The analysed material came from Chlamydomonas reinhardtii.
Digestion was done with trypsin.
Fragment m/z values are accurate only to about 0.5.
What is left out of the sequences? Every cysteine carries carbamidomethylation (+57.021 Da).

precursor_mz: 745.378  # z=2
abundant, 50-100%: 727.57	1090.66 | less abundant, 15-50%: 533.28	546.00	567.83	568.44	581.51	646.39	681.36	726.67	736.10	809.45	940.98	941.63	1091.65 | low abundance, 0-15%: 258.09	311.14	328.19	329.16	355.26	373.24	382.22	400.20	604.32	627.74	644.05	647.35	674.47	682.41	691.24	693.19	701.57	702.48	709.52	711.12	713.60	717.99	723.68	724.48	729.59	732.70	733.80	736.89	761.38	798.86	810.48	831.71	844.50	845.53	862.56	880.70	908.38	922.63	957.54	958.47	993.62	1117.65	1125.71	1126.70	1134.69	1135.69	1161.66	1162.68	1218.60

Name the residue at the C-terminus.
R, that is, arginine.

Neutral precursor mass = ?
The calculation (m/z − 1.00728) × 2 returns 1488.741 Da.

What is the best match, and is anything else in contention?
AAGEAPALYICTPR - 99%

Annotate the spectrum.
b4-H2O at 311.14, b4 at 329.16, y3-H2O at 355.26, y3 at 373.24, b5-H2O at 382.22, b5 at 400.20, y4 at 533.28, y9²⁺ at 546.00, b7 at 568.44, y10²⁺ at 581.51, y5 at 646.39, y5 M+1 at 647.35, y12²⁺ at 674.47, b8 at 681.36, b8 M+1 at 682.41, precursor-H2O²⁺ at 736.10, y6 at 809.45, y6 M+1 at 810.48, b9 at 844.50, b9 M+1 at 845.53, y7 at 922.63, b10 at 957.54, b10 M+1 at 958.47, y8 at 993.62, y9 at 1090.66, y9 M+1 at 1091.65, b11 at 1117.65, y10 at 1161.66, y10 M+1 at 1162.68, b12 at 1218.60